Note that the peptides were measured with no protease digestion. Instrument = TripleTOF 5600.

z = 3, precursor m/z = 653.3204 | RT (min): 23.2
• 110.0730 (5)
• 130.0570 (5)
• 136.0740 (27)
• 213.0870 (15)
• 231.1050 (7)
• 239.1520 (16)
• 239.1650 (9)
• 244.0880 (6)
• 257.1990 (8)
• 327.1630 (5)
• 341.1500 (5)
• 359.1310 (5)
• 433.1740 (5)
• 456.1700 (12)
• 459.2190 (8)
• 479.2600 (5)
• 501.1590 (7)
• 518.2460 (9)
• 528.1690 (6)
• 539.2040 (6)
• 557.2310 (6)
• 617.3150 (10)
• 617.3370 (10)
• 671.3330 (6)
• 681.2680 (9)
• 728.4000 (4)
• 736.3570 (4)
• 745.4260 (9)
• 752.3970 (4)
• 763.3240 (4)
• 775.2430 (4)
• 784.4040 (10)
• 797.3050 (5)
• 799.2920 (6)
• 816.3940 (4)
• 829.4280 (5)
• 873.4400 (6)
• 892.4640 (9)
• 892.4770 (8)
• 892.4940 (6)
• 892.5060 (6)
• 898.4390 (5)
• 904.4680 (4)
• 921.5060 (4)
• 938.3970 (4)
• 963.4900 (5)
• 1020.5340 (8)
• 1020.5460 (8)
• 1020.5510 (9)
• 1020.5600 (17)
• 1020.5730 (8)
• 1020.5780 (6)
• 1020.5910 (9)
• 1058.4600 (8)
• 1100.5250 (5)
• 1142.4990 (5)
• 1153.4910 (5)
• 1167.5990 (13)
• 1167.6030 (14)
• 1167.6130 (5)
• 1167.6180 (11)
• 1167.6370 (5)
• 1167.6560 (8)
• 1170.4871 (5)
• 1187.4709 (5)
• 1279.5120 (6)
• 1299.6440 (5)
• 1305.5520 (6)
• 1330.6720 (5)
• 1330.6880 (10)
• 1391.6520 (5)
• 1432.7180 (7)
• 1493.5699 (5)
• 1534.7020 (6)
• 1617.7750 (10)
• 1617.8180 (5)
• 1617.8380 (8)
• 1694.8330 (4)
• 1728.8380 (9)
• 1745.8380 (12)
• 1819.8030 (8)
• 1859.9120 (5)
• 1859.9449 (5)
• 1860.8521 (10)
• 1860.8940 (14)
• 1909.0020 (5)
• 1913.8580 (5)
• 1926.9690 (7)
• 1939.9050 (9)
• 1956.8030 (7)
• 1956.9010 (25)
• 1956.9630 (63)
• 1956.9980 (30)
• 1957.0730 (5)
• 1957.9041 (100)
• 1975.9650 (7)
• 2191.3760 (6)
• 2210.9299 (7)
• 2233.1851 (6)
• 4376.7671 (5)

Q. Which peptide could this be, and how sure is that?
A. PDQDATYFGAFKVRDID (99%)

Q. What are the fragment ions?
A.
1957.9041: precursor
136.0740: Imm-Y
213.0870: b2
1860.8940: y16
456.1700: b4
1745.8380: y15
1167.6180: y10
1617.7750: y14
617.3150: y5
518.2460: y4
1728.8380: y15-NH3
745.4260: y6
1020.5460: y9
671.3330: b12++
892.4940: y7
873.4400: y15++
963.4900: y8
341.1500: b3
1330.6720: y11
938.3970: b8
1694.8330: b15-NH3
904.4680: b16-NH3++
728.4000: y6-NH3